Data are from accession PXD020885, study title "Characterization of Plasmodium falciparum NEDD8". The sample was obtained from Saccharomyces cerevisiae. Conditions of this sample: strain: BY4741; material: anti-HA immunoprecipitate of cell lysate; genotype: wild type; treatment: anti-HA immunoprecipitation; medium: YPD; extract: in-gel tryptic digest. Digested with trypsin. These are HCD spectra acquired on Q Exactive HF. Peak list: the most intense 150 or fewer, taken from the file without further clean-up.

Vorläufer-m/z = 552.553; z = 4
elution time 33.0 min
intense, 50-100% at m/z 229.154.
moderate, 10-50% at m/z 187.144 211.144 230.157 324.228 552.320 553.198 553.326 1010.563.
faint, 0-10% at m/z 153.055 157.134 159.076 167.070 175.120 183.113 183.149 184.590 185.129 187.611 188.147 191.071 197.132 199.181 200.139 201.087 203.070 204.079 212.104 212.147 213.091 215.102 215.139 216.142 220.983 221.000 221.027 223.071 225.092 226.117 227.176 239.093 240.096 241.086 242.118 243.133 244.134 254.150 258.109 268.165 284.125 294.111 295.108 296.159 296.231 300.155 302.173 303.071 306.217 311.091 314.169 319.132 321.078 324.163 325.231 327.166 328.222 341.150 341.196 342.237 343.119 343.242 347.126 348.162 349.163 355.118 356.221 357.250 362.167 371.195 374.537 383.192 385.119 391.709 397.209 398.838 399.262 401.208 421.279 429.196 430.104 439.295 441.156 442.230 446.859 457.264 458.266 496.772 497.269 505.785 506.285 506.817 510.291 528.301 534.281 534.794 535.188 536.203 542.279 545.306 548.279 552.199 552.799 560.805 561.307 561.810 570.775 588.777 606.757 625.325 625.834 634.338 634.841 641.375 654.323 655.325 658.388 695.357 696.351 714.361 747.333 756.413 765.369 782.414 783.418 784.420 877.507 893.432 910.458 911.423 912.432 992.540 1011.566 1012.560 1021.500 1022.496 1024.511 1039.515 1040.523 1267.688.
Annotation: 229.15 (y2) | 357.25 (y3) | 1010.56 (y9) | 505.79 (y9^2) | 634.34 (y11^2) | 215.14 (b2) | 328.22 (b3) | 457.26 (b4) | 528.30 (b5) | 756.41 (b7) | 211.14 (y2-H2O) | 992.54 (y9-H2O) | 497.27 (y9-NH3^2) | 560.81 (y10-H2O^2) | 625.33 (y11-H2O^2) | 197.13 (b2-H2O) | 510.29 (b5-H2O) | 187.14 (a2) | 157.13 (AI-CO internal) | 185.13 (AI internal) | 199.18 (LL-CO internal) | 201.09 (EA internal) | 226.12 (QP internal) | 227.18 (LL internal) | 240.10 (EQ-H2O internal) | 243.13 (LE internal) | 258.11 (EQ internal) | 296.16 (LEA-H2O internal) | 300.16 (AID internal) | 314.17 (LEA internal) | 371.20 (IEQ internal) | 429.20 (EAID internal) | 442.23 (AIEQ internal) | 654.32 (PSRPTD internal) | 188.15 (a2 M+1) | 212.15 (y2-H2O M+1) | 216.14 (b2 M+1) | 230.16 (y2 M+1) | 244.13 (LE internal M+1) | 506.29 (y9^2 M+1) | 634.84 (y11^2 M+1) | 655.33 (PSRPTD internal M+1) | 1011.57 (y9 M+1)
Call: TLLEAIDAIEQPSRPTDKPL
P(correct): 0.90
Intensity explained: 48% | Cleavages seen: 9 of 19 | Measured neutral mass: 2206.183 Da | Peptide ends: one end was not made by the enzyme | Order not shown by the fragments: T1-L2, I6-D7, A8-I9, E10-Q11, P12-D17, P19-L20